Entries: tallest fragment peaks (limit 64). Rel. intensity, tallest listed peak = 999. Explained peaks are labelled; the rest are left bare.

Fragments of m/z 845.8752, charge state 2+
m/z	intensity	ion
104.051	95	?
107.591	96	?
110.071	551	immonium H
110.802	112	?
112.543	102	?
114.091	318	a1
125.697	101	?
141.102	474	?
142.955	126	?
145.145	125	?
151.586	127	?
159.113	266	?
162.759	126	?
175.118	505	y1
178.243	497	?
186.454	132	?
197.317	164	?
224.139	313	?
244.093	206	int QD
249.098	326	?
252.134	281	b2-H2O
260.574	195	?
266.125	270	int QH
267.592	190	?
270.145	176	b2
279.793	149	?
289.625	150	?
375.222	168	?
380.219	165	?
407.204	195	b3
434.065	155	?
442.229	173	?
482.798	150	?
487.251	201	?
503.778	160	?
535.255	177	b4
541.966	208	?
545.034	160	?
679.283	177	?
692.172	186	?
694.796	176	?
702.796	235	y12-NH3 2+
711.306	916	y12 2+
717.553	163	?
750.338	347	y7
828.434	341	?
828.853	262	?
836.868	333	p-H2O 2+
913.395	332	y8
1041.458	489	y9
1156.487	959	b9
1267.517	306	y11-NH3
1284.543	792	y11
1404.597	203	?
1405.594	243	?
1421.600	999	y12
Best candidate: [Acetyl]-VQHQDQYTNASSDR - 0.80
Measured neutral mass: 1689.736 Da

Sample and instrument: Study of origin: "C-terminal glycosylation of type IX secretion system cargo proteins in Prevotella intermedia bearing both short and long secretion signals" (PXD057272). The sample analysed here came from Prevotella intermedia ATCC 25611 = DSM 20706. Sample conditions: strain: ATCC 25611; medium: brain-heart infusion and tryptic soy broth with hemin, vitamin K and cysteine; time: 24 h growth. The proteins had been digested by trypsin. Instrument = Orbitrap Fusion Lumos.